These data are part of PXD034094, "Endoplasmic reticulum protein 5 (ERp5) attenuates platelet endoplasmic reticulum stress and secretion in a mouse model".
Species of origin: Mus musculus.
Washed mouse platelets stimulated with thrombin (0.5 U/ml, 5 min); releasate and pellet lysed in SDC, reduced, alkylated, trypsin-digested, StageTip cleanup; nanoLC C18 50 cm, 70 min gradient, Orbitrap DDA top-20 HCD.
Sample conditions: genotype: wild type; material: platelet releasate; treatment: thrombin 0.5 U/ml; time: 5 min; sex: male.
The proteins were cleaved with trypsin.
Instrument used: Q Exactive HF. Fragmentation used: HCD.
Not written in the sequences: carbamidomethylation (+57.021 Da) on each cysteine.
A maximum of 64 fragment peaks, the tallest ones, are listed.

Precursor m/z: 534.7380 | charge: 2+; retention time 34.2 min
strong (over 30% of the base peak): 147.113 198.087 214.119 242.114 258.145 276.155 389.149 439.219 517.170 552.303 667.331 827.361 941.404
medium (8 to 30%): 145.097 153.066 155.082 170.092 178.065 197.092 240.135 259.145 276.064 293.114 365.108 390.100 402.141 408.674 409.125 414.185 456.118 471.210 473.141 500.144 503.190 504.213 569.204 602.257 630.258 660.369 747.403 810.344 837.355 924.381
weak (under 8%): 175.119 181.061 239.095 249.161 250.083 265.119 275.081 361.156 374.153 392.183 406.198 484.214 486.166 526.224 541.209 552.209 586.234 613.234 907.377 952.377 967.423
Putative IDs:
1) [+26.0157]-TNCDLYEK - probable
Mods: an acetaldehyde adduct on the N-terminus
Precursor mass error: +2.0 ppm
Bonds covered: 7 of 7
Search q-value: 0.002
Organism: Mus musculus
Precursor neutral mass: 1067.461 Da
Matched peaks: 147.113 is y1 | 214.119 is a2 | 242.114 is b2 | 258.145 is y2-18 | 265.119 is internal-YE-28 | 275.081 is internal-NC | 276.064 is internal-CD | 276.155 is y2 | 293.114 is internal-YE | 374.153 is a3 | 389.149 is internal-CDL | 392.183 is internal-DLY | 402.141 is b3 | 406.198 is internal-LYE | 414.185 is y6^2 | 439.219 is y3 | 471.210 is y7^2 | 500.144 is b4-17 | 503.190 is internal-NCDL | 517.170 is b4 | 526.224 is parent-17^2 | 552.209 is internal-CDLY | 552.303 is y4 | 602.257 is a5 | 613.234 is b5-17 | 630.258 is b5 | 667.331 is y5 | 827.361 is y6 | 924.381 is y7-17 | 941.404 is y7